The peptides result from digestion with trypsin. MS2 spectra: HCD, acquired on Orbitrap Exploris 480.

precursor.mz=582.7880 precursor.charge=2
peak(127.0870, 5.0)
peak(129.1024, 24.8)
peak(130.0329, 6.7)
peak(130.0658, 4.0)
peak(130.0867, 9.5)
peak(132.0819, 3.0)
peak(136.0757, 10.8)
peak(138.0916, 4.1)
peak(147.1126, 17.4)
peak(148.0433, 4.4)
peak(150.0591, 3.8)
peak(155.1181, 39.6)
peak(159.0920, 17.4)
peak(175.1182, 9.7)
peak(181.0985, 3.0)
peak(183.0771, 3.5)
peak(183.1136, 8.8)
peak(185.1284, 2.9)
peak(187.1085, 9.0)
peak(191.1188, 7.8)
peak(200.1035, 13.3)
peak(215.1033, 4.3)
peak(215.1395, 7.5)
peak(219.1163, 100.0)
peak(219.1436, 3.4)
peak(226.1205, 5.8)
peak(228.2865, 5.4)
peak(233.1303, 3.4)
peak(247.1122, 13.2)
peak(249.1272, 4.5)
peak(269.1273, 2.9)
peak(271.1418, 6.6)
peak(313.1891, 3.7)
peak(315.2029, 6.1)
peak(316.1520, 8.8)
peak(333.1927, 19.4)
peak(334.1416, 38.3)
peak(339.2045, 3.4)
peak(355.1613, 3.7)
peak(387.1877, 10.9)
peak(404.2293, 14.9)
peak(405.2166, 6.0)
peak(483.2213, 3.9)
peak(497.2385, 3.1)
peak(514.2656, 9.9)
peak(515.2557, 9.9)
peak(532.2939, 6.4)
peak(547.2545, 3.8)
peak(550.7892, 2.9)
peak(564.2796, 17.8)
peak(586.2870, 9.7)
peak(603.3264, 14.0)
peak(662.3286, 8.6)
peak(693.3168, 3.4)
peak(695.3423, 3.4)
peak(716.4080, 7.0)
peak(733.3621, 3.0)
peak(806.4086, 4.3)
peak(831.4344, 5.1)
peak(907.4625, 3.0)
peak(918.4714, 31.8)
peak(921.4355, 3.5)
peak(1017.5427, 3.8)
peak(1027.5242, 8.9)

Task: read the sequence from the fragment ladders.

The precursor is at m/z 582.7880, its charge is 2+, and its neutral mass is 1163.561 Da.

y ions, from the C-terminus, starting at water plus a proton (19.018):
y1 147.1126: +128.0948 = K
y2 333.1927: +186.0801 = W
y3 404.2293: +71.0366 = A
y4 532.2939: +128.0646 = Q
y5 603.3264: +71.0325 = A
y6 716.4080: +113.0816 = L/I
y7 831.4344: +115.0264 = D
y8 918.4714: +87.0370 = S
y9 1017.5427: +99.0713 = V
Remaining mass between the last y ion and MH+: 147.03 = M(+15.99)

b ions, from the N-terminus, starting at a proton (1.007):
b2 247.1122: +246.1049 = possibly M(+15.99) + V (order not shown)
b3 334.1416: +87.0294 = S

With a calculated mass of 1163.564 Da, M[Oxidation]VSDIAQAWK is the matched peptide. The masses do not tell L from I, so that choice is not read from the ladders.

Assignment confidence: confident, 99%
Assignments:
* 129.1024 = y1-H2O
* 130.0867 = y1-NH3
* 147.1126 = y1
* 159.0920 = immonium W
* 183.1136 = b2-CH4SO
* 185.1284 = internal-IA
* 187.1085 = internal-VS
* 200.1035 = internal-AQ
* 219.1163 = a2
* 247.1122 = b2
* 271.1418 = internal-AQA
* 313.1891 = internal-IAQ
* 316.1520 = internal-SDI
* 333.1927 = y2
* 334.1416 = b3
* 387.1877 = internal-SDIA
* 404.2293 = y3
* 515.2557 = y4-NH3
* 532.2939 = y4
* 550.7892 = parent-CH4SO²⁺
* 603.3264 = y5
* 716.4080 = y6
* 831.4344 = y7
* 918.4714 = y8
* 1017.5427 = y9